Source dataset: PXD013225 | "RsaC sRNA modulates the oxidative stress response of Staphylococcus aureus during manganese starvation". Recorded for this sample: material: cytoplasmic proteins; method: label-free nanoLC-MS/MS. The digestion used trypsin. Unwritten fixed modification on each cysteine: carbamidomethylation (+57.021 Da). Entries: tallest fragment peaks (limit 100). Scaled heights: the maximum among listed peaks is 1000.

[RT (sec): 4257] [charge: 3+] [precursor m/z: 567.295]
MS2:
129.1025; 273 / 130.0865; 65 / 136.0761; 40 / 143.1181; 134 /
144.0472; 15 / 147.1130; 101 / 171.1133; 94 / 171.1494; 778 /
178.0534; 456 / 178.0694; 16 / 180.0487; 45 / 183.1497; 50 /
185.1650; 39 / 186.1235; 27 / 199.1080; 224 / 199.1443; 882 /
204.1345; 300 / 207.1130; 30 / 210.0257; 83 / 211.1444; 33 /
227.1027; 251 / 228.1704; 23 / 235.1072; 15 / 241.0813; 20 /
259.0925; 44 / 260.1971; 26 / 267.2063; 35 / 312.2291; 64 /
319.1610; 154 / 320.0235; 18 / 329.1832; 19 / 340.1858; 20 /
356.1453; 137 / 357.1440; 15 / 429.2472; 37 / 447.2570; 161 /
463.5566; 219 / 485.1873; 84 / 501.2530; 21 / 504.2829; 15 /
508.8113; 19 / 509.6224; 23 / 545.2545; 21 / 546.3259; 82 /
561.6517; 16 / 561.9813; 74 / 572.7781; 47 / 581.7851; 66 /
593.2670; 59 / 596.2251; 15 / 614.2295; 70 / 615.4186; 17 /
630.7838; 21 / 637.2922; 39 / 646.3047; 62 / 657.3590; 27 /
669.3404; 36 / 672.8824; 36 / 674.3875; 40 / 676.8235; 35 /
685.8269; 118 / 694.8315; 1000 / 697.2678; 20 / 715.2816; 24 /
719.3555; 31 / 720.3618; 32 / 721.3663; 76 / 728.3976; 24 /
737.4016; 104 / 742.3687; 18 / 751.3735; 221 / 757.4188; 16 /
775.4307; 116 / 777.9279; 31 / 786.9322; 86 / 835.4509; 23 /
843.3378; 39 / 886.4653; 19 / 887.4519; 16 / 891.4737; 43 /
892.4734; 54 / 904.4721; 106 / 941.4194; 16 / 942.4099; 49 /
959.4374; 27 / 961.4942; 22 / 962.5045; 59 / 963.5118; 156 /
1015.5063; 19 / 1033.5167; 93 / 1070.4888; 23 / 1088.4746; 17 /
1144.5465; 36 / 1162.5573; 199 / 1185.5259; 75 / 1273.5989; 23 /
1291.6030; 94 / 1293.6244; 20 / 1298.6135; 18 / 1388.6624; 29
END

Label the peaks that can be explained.
129.10 = y1-H2O; 130.09 = y1-NH3; 147.11 = y1; 171.15 = a2; 183.15 = int(IP-CO); 186.12 = y2-H2O; 199.11 = int(PE-CO); 199.14 = b2; 204.13 = y2; 211.14 = int(IP); 227.10 = int(PE); 228.17 = int(VK); 241.08 = int(EE-H2O); 259.09 = int(EE); 312.23 = b3; 319.16 = y3; 329.18 = y6-NH3 2+; 340.19 = int(IPE); 356.15 = int(PEE); 429.25 = y4-H2O; 447.26 = y4; 463.56 = y12 3+; 485.19 = int(PEEE); 501.25 = y13 3+; 546.33 = y5; 572.78 = y10-H2O 2+; 581.79 = y10 2+; 614.23 = int(PEEEE); 646.30 = y11 2+; 657.36 = y6-NH3; 674.39 = y6; 685.83 = y12-H2O 2+; 694.83 = y12 2+; 715.28 = int(PEEEET); 742.37 = y13-H2O 2+; 751.37 = y13 2+; 757.42 = y7-H2O; 775.43 = y7; 886.47 = y8-H2O; 887.45 = y8-NH3; 904.47 = y8; 1015.51 = y9-H2O; 1033.52 = y9; 1144.55 = y10-H2O; 1162.56 = y10; 1273.60 = y11-H2O; 1291.60 = y11; 1388.66 = y12

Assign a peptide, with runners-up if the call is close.
VVIPEEEETQVKDGK 99%